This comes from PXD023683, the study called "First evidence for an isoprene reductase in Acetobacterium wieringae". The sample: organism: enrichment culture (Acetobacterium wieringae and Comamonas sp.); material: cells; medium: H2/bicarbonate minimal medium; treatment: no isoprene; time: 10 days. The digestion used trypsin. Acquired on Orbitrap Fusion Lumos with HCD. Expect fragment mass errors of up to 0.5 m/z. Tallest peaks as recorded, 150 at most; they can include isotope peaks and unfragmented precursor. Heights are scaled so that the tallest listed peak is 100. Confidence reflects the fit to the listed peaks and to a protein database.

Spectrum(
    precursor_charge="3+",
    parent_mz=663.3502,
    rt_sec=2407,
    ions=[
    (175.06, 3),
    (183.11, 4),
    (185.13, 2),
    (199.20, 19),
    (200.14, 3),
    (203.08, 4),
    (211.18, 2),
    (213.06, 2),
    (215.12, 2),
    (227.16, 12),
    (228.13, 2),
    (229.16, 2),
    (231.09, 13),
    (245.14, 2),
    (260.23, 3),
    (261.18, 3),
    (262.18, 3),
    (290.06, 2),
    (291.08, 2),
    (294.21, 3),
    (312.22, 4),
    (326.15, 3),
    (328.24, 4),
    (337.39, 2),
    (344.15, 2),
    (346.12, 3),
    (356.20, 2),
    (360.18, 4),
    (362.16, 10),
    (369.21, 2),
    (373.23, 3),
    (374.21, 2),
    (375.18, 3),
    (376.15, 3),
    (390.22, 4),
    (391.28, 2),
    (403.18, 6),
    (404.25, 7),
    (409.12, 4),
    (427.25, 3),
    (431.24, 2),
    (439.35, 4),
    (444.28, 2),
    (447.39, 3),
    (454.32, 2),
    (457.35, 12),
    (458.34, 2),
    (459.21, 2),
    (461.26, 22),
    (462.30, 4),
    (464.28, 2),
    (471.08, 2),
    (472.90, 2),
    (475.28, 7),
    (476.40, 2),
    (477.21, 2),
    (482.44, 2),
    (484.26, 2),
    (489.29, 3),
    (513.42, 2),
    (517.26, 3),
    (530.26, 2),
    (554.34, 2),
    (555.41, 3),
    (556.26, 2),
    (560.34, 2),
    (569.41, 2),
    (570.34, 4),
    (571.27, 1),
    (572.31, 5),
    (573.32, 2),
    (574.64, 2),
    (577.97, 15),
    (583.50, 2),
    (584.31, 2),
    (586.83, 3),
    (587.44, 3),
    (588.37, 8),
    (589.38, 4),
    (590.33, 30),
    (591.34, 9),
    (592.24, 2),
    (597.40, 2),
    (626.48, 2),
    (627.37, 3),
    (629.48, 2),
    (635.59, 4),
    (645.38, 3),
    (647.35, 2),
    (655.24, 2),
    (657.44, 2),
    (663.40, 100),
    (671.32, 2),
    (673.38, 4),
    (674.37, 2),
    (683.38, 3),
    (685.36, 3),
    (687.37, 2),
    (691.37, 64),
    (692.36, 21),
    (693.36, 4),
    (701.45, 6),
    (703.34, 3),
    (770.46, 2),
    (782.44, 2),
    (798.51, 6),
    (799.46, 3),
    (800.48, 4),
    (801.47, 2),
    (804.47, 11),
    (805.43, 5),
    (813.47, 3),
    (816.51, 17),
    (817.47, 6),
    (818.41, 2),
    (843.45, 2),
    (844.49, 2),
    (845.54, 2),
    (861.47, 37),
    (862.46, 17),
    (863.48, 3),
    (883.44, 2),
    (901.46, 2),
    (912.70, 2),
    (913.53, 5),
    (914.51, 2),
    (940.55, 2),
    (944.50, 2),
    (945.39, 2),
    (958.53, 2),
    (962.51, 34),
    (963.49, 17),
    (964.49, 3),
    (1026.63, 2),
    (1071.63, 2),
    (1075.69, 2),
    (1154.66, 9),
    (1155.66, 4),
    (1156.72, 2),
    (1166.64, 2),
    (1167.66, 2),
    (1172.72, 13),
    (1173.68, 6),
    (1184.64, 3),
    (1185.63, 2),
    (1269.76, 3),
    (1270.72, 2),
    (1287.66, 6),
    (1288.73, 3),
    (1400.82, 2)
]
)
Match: IITEMIDPLTGITEAQSR
Conf.: very strong
Alternatives: none in contention
Chemical formula: C85H146N22O30S
Calculated monoisotopic mass: 1987.0296 Da
Mass error: -0.4 ppm
Share of listed intensity explained: 57%
Backbone bonds with an ion: 16 of 17
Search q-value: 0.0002
Precursor neutral mass: 1987.029 Da
Order taken from the database: none
Peak assignments: y1 (175.06), a2 (199.20), b2 (227.16), y4^2 (231.09), y2 (262.18), b3 (328.24), y3 (390.22), y3 13C (391.28), b4-18 (439.35), b4 (457.35), b4 13C (458.34), y4 (461.26), y4 13C (462.30), b5-18 (570.34), b5-18 13C (571.27), y5-18 (572.31), y11-18^2 (577.97), b5 (588.37), b5 13C (589.38), y5 (590.33), y5 13C (591.34), b6-18 (683.38), y6 (691.37), y6 13C (692.36), b6 (701.45), b7-18 (798.51), b7-18 13C (799.46), y7 (804.47), y7 13C (805.43), b7 (816.51), b7 13C (817.47), y8-18 (843.45), y8 (861.47), y8 13C (862.46), b8 (913.53), b8 13C (914.51), y9 (962.51), y9 13C (963.49), b9 (1026.63), y10 (1075.69), y11-18 (1154.66), y11 (1172.72), y11 13C (1173.68), b11 (1184.64), b11 13C (1185.63), y12 (1287.66), y12 13C (1288.73), y13 (1400.82)